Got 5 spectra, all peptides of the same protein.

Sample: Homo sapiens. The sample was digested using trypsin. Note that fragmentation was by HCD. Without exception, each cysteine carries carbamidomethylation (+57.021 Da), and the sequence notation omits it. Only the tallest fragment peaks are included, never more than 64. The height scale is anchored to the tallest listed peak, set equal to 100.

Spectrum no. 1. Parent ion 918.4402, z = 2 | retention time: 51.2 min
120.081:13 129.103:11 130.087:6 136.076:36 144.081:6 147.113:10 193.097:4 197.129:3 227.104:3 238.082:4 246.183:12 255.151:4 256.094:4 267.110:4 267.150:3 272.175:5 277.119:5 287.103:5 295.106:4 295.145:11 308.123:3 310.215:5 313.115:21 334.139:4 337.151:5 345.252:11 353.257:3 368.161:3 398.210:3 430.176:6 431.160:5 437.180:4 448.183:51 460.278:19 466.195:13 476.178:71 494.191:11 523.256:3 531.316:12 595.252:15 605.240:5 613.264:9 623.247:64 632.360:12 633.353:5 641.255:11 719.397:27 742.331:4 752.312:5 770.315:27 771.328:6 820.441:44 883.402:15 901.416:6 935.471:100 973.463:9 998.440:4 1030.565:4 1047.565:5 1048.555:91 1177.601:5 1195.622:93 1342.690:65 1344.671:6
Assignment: EGSGYFFLN[+0.9840]TSTADVVK, probability 0.99
Marked peaks: 147.113 y1 | 246.183 y2 | 345.252 y3 | 460.278 y4 | 531.316 y5 | 632.360 y6 | 719.397 y7 | 820.441 y8 | 935.471 y9 | 1048.555 y10 | 1195.622 y11 | 1342.690 y12 | 494.191 b5 | 641.255 b6 | 901.416 b8 | 129.103 y1-H2O | 130.087 y1-NH3 | 1177.601 y11-H2O | 256.094 b3-H2O | 313.115 b4-H2O | 476.178 b5-H2O | 623.247 b6-H2O | 770.315 b7-H2O | 883.402 b8-H2O | 998.440 b9-H2O | 466.195 a5 | 613.264 a6 | 267.150 internal FF-CO | 295.145 internal FF | 308.123 internal SGY | 368.161 internal GYF | 523.256 internal FFLN[+0.9840] | 120.081 imm F | 136.076 imm Y

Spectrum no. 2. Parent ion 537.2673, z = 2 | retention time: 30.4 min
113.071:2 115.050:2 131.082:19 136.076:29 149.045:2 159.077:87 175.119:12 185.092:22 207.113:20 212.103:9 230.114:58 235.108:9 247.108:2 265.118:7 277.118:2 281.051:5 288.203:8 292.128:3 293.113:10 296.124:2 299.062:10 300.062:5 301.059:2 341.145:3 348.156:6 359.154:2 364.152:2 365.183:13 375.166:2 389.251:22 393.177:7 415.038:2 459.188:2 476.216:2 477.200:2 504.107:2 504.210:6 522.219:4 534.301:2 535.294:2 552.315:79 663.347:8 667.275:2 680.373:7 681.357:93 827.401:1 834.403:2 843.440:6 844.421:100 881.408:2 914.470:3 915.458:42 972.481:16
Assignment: TGAYQ[+0.9840]YTIR, probability 0.99
Marked peaks: 175.119 y1 | 288.203 y2 | 389.251 y3 | 552.315 y4 | 681.357 y5 | 844.421 y6 | 915.458 y7 | 972.481 y8 | 159.077 b2 | 230.114 b3 | 393.177 b4 | 522.219 b5 | 534.301 y4-H2O | 663.347 y5-H2O | 827.401 y6-NH3 | 212.103 b3-H2O | 375.166 b4-H2O | 504.210 b5-H2O | 667.275 b6-H2O | 881.408 b8-H2O | 131.082 a2 | 365.183 a4 | 207.113 internal AY-CO | 235.108 internal AY | 247.108 internal YT-H2O | 265.118 internal YT | 292.128 internal GAY | 293.113 internal YQ[+0.9840] | 364.152 internal AYQ[+0.9840] | 136.076 imm Y

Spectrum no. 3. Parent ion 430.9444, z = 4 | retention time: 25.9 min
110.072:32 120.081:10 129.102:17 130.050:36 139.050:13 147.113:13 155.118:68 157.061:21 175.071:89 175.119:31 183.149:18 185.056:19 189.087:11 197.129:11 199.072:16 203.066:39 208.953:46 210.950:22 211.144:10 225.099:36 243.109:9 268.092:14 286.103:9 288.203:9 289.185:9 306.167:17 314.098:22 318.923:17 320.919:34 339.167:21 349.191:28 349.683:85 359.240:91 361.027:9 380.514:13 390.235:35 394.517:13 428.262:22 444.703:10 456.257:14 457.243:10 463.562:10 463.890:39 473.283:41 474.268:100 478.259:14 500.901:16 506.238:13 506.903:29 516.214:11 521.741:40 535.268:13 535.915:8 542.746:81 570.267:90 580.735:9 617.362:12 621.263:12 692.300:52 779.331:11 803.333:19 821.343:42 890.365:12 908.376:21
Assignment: DSEADRFSDSHN[+0.9840]ALR, probability 0.99
Marked peaks: 175.119 y1 | 288.203 y2 | 359.240 y3 | 474.268 y4 | 306.167 y5^2+ | 349.683 y6^2+ | 463.890 y12^3+ | 506.903 y13^3+ | 535.915 y14^3+ | 203.066 b2 | 821.343 b7 | 908.376 b8 | 516.214 b14^3+ | 456.257 y4-H2O | 457.243 y4-NH3 | 185.056 b2-H2O | 314.098 b3-H2O | 803.333 b7-H2O | 890.365 b8-H2O | 175.071 a2 | 225.099 internal SH | 506.238 internal DRFS | 110.072 imm H | 120.081 imm F

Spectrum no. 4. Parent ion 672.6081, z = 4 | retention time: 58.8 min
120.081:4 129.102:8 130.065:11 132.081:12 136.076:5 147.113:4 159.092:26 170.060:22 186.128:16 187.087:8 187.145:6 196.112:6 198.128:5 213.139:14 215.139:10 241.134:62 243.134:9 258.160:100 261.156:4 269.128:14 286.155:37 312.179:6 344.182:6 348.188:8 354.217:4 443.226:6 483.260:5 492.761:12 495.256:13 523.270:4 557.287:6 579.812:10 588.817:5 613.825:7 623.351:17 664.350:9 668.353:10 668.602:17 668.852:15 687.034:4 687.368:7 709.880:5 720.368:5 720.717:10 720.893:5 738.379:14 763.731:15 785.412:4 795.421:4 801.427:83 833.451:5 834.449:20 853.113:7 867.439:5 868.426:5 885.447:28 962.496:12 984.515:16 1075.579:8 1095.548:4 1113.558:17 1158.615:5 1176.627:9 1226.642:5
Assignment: WVLETGRLYEITIEVFDKFSNK, probability 0.99
Marked peaks: 147.113 y1 | 261.156 y2 | 348.188 y3 | 495.256 y4 | 623.351 y5 | 312.179 y5^2+ | 738.379 y6 | 885.447 y7 | 443.226 y7^2+ | 984.515 y8 | 492.761 y8^2+ | 1113.558 y9 | 557.287 y9^2+ | 1226.642 y10 | 613.825 y10^2+ | 664.350 y11^2+ | 720.893 y12^2+ | 785.412 y13^2+ | 687.034 y17^3+ | 720.717 y18^3+ | 763.731 y19^3+ | 801.427 y20^3+ | 834.449 y21^3+ | 286.155 b2 | 129.102 y1-H2O | 720.368 y6-H2O | 867.439 y7-H2O | 868.426 y7-NH3 | 1095.548 y9-H2O | 258.160 a2 | 668.353 parent-NH3^4+ | 187.145 internal IT-CO | 215.139 internal IT | 243.134 internal LE | 344.182 internal LET | 120.081 imm F | 136.076 imm Y | 159.092 imm W | 668.602 parent-NH3^4+ iso1 | 668.852 parent-NH3^4+ iso2 | 687.368 y17^3+ iso1

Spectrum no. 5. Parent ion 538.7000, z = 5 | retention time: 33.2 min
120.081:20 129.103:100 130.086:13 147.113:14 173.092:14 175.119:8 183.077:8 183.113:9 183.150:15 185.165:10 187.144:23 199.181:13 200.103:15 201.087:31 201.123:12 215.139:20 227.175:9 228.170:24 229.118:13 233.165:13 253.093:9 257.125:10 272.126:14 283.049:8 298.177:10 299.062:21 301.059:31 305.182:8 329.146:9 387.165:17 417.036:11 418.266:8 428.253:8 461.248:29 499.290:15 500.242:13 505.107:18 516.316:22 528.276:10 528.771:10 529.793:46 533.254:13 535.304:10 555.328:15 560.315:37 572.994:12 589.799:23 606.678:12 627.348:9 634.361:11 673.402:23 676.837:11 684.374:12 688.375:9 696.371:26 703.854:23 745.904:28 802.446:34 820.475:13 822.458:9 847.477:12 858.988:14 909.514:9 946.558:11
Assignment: VKAEAQGSTTLLVSYRHGHVHLSAK, probability 0.90
Marked peaks: 147.113 y1 | 305.182 y3 | 418.266 y4 | 555.328 y5 | 696.371 y12^2+ | 745.904 y13^2+ | 802.446 y14^2+ | 535.304 y14^3+ | 858.988 y15^2+ | 572.994 y15^3+ | 909.514 y16^2+ | 606.678 y16^3+ | 688.375 y19^3+ | 228.170 b2 | 428.253 b4 | 499.290 b5 | 627.348 b6 | 684.374 b7 | 129.103 y1-H2O | 130.086 y1-NH3 | 201.123 y2-NH3 | 257.125 internal AQG | 272.126 internal AEA | 329.146 internal EAQ

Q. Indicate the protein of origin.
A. Nuclear pore membrane glycoprotein 210 (NUP210, Q8TEM1).